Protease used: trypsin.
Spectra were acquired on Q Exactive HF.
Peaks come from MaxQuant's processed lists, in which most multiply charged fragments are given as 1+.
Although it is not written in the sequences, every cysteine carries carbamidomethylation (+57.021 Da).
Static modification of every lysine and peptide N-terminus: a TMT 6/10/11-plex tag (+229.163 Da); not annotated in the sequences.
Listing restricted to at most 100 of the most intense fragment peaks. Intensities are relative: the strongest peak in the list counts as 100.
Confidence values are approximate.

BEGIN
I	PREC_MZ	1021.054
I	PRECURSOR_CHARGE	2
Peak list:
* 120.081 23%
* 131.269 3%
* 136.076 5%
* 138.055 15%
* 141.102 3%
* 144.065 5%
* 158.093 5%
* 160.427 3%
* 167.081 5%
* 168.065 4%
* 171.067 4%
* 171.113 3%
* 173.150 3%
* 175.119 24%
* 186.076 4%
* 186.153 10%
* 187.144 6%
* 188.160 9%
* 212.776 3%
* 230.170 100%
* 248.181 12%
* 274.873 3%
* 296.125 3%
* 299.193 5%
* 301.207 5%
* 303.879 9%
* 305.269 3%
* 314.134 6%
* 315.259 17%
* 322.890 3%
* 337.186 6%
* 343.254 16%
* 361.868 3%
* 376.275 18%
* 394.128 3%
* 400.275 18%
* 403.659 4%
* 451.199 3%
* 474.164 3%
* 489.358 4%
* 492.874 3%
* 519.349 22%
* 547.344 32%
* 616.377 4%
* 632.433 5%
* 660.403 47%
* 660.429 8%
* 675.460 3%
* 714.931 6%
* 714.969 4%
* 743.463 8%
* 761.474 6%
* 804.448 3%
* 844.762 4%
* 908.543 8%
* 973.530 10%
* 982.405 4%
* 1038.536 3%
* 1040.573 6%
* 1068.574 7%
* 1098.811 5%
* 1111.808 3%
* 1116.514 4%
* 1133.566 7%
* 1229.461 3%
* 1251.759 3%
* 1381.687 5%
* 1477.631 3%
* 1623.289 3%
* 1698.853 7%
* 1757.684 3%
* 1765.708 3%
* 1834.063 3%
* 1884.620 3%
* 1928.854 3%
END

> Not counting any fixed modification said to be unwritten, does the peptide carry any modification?
Modified: yes (deamidation on N10).

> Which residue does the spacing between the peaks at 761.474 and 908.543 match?
With a residue mass of 147.068, phenylalanine (F) matches the gap of 147.069.

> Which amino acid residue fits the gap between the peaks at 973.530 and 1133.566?
The interval measures 160.036 and matches cysteine (C) with carbamidomethylation, residue mass 160.031.

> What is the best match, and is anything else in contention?
LGFLTFCPTN(+0.98)LGTTIR
Probability: 98%

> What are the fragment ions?
120.081 → Imm-F
158.093 → y(1)-NH3+
171.113 → int LG
175.119 → y(1)+
230.170 → tag ion
296.125 → int PTN(+0.98)-H2O
314.134 → int PTN(+0.98)
315.259 → a(1)+
343.254 → b(1)+
400.275 → b(2)+
474.164 → int CPTN(+0.98)
519.349 → a(3)+
547.344 → b(3)+
632.433 → a(4)+
660.403 → y(6)+
660.429 → b(4)+
743.463 → b(5)-H2O+
761.474 → b(5)+
908.543 → b(6)+
973.530 → y(9)+
1040.573 → a(7)+
1068.574 → b(7)+
1133.566 → y(10)+
1698.853 → y(15)+

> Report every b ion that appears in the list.
b1, b2, b3, b4, b5, b6 and b7.

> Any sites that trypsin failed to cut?
Missed cleavages: none.

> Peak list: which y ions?
y1, y6, y9, y10 and y15.